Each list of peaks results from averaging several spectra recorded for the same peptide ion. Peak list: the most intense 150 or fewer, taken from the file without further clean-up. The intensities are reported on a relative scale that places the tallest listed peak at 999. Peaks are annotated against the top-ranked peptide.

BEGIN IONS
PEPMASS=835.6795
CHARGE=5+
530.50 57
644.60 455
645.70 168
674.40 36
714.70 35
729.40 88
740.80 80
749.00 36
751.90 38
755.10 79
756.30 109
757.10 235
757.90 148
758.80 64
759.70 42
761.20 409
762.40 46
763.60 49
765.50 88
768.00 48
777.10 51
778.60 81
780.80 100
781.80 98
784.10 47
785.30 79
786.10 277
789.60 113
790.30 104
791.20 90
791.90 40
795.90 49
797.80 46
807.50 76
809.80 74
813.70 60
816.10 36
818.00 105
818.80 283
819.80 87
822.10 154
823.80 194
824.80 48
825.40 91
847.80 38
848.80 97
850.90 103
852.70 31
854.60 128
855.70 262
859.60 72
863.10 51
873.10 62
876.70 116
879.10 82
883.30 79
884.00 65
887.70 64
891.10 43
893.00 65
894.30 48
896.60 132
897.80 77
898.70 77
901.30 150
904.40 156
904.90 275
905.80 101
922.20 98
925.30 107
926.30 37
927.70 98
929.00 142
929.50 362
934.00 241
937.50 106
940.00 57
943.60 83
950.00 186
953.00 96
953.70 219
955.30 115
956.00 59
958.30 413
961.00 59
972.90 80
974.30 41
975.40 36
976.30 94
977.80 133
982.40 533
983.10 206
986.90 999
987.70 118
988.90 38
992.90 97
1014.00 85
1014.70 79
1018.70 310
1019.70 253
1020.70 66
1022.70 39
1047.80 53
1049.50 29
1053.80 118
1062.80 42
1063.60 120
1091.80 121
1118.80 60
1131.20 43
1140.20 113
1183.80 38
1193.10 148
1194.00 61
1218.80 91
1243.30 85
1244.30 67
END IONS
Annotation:
- y5, 644.60
- y5 13C, 645.70
- b8, 855.70
- y8, 1018.70
- y8 13C, 1019.70
- y20++, 1193.10
- y10, 1218.80
- y21++, 1243.30
Top hit: TMLVLALLLAKKVASHTPSLLRDVFHTTVNFINQNLR 99%
Molecular formula: C190H317N53O50S
Theoretical neutral mass: 4173.3613 Da
Share of listed intensity explained: 13%
Cleavages seen: 6 of 36
Source protein: BH3-interacting domain death agonist (BID, P55957)
Residues whose order the peaks leave open: T1-L8, L9-H16, P18-T27, T28-V29, N30-I32, N33-R37

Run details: The biological source of the sample is Homo sapiens. Acquired with CID fragmentation. The fragment scans are low resolution (about ±0.5 m/z).